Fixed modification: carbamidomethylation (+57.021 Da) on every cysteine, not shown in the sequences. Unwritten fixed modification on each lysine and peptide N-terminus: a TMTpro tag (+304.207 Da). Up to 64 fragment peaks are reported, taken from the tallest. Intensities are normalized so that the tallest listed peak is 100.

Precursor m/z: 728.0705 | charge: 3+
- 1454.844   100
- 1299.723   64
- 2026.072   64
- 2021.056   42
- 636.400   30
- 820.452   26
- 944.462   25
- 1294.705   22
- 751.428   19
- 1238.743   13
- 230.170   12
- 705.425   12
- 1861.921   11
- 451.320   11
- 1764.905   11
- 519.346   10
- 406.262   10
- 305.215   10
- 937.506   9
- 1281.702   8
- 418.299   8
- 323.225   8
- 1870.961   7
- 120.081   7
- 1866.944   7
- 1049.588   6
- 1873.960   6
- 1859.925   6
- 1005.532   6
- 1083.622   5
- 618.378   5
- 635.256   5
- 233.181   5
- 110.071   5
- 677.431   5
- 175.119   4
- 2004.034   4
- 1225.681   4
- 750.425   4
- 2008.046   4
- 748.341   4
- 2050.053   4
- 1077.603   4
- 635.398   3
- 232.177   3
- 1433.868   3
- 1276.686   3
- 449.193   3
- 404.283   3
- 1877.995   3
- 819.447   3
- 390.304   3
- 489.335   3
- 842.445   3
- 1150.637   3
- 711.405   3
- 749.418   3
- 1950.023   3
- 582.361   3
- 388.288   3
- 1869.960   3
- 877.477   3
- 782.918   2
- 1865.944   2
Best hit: IAEMGKPVLGENCR - 0.90
Modifications: only the fixed ones
Monoisotopic mass: 2181.1895 Da
Error: +0.1 ppm
Share of listed intensity explained: 14%
Backbone bonds with an ion: 9 of 13
Protein match: Sodium/calcium exchanger 2 (Slc8a2, P48768)
Species: Rattus norvegicus
Measured neutral mass: 2181.190 Da
Matched peaks:
y8: 944.46
b6: 1238.74
y13: 1764.91
tag ion: 305.22
b1: 418.30
b3: 618.38
y5: 635.26
y1: 175.12
y6: 748.34
y3: 449.19
a1: 390.30
b2: 489.34
b4: 749.42
y11++: 782.92

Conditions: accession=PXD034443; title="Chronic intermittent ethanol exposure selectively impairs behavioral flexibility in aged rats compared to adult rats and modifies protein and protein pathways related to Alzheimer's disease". The origin of the sample is Rattus norvegicus. Recorded for this sample: material: hippocampus; time: young adult (8 weeks old at start); tmt mix: ethanol gavage and water gavage rats; fraction: 10. Peptides were produced with trypsin as the protease. What were the spectra measured on? Q Exactive HF.